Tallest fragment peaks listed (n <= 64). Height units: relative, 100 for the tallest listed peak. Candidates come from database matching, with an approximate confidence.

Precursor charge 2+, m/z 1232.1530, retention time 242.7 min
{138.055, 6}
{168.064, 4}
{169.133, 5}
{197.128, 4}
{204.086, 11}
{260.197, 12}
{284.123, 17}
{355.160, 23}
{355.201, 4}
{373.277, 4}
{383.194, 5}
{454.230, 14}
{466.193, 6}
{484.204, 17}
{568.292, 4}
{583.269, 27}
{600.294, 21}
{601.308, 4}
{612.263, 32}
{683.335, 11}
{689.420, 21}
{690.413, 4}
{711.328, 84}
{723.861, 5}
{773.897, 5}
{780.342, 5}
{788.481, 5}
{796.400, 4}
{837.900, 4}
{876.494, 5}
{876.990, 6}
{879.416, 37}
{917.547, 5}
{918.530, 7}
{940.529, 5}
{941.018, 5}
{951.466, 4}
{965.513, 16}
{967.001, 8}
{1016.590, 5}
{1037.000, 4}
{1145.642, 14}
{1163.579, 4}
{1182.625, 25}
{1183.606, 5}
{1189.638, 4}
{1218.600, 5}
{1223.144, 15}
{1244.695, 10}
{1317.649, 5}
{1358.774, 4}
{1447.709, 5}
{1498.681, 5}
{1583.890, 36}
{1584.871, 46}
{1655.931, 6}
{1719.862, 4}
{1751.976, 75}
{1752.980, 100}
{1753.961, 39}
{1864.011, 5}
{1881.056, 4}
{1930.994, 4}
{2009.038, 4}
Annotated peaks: 169.13 = a2, 197.13 = b2, 260.20 = y2, 284.12 = int. PGE, 355.16 = int. EQP, 373.28 = y3, 383.19 = b4, 454.23 = b5, 484.20 = int. PGEAE, 583.27 = b6, 612.26 = int. PGEAEQ, 683.34 = a7, 689.42 = y7, 711.33 = b7, 788.48 = y8, 876.49 = y17++, 876.99 = y17++ M+1, 879.42 = b9, 917.55 = y9, 940.53 = y18++, 1016.59 = y10, 1145.64 = y11, 1218.60 = b12, 1223.14 = prec-NH3++, 1244.70 = y12, 1317.65 = b13, 1583.89 = y15, 1751.98 = y17, 1752.98 = y17 M+1
Match: VPGEAEQPAPELVEVEVGSTALLK as its M+1 isotope
Match confidence: high
Modifications: none; Monoisotopic mass: 2461.2952 Da; Explained intensity: 67%; Cleavages seen: 14 of 23; Protein match: Cell surface glycoprotein MUC18 (MCAM, P43121); Location: 24-47; Protein's organism: Homo sapiens; Observed mass: 2462.291 Da (M+1 peak)

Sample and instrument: Origin (species): Homo sapiens. Sample details: fraction: 03. The method of fragmentation was HCD.